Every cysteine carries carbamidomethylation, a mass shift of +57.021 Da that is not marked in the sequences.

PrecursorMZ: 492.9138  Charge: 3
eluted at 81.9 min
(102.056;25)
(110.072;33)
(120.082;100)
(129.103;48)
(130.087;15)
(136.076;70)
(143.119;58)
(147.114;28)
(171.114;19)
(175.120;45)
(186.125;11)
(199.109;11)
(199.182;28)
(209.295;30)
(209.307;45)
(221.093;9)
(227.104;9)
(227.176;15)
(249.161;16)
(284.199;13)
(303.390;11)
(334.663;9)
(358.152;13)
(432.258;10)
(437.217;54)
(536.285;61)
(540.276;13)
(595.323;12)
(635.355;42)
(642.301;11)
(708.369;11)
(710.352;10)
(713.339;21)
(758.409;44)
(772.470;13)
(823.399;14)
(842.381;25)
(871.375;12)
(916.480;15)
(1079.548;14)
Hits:
* YGHVANAEVVFDR - 99%
PTMs: none
Molecular formula: C66H97N19O20
Calculated monoisotopic mass: 1475.7157 Da
Precursor error: +2.6 ppm
Matched intensity: 56%
Cleavages seen: 8 of 12
Neutral mass: 1475.720 Da
Explained peaks: 102.056: imm E | 110.072: imm H | 120.082: imm F | 136.076: imm Y | 143.119: int(VA-CO) | 171.114: int(VA) | 175.120: y1 | 221.093: b2 | 358.152: b3 | 437.217: y3 | 536.285: y4 | 635.355: y5 | 642.301: b6 | 713.339: b7 | 842.381: b8

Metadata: The sample material stems from Drosophila melanogaster. The protease here was trypsin. Peptide fragmentation: HCD.